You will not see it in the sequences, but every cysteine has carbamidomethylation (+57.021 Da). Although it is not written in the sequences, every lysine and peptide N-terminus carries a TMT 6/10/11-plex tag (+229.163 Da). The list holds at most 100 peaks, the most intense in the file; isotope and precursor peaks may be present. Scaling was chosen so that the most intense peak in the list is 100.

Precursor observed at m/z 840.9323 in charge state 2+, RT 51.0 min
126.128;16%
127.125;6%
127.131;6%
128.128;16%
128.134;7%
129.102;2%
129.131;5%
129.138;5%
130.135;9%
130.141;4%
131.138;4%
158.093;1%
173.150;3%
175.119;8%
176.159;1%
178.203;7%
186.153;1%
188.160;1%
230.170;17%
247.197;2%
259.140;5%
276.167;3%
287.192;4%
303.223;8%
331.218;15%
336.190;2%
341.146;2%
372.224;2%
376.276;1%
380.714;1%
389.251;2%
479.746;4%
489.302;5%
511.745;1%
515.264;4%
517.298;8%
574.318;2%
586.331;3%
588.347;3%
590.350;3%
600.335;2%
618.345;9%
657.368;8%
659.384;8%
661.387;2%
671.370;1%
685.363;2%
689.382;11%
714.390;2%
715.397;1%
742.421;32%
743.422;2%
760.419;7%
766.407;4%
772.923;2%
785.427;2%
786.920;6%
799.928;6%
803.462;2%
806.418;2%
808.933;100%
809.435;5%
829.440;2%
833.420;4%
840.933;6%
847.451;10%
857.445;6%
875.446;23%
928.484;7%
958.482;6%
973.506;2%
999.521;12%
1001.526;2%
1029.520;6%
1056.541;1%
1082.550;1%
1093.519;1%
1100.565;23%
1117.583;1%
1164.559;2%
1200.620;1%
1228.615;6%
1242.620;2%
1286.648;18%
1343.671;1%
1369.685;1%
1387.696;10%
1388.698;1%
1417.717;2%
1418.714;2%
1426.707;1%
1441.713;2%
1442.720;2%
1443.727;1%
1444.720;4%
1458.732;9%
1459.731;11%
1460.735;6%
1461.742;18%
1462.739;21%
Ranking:
1. TWTAADM[Oxidation]AAQITR 0.99
Mods: oxidation on M7; Formula: C69[13C]4H118N19[15N]O23S; Share of listed intensity explained: 73%; Neutral mass: 1679.850 Da; Residues whose order the peaks leave open: none
Ions assigned:
reporter ion 126.128
reporter ion 127.125
reporter ion 127.131
reporter ion 128.128
reporter ion 128.134
reporter ion 129.131
reporter ion 129.138
reporter ion 130.135
reporter ion 130.141
reporter ion 131.138
y1-NH3 158.093
y1 175.119
whole tag 230.170
y2-NH3 259.140
y2 276.167
a1 303.223
b1 331.218
y3-NH3 372.224
y3 389.251
a2 489.302
b2 517.298
y5 588.347
a3 590.350
b3-H2O 600.335
b3 618.345
y6 659.384
a4 661.387
b4-H2O 671.370
b4 689.382
y7-CH4SO 742.421
y7-CH4SO M+1 743.422
b5 760.419
y7 806.418
precursor-CH4SO++ 808.933
precursor-CH4SO++ M+1 809.435
precursor++ 840.933
a6 847.451
y8-CH4SO 857.445
b6 875.446
y9-CH4SO 928.484
b7-CH4SO 958.482
y10-CH4SO 999.521
b8-CH4SO 1029.520
b8 1093.519
y11-CH4SO 1100.565
b9 1164.559
b10-CH4SO 1228.615
y12-CH4SO 1286.648
b11-H2O 1387.696
b11-H2O M+1 1388.698

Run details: The sample derives from Mus musculus. Sample details: run type: fraction series; material: liver; genotype: Hlcs floxed; time: 24 h fasted; tmt mix: eGFP-injected control and iCre-injected Hlcs liver knockout; fraction: 14. Protease for the digest: trypsin. Recorded with HCD fragmentation (instrument: Orbitrap Fusion Lumos).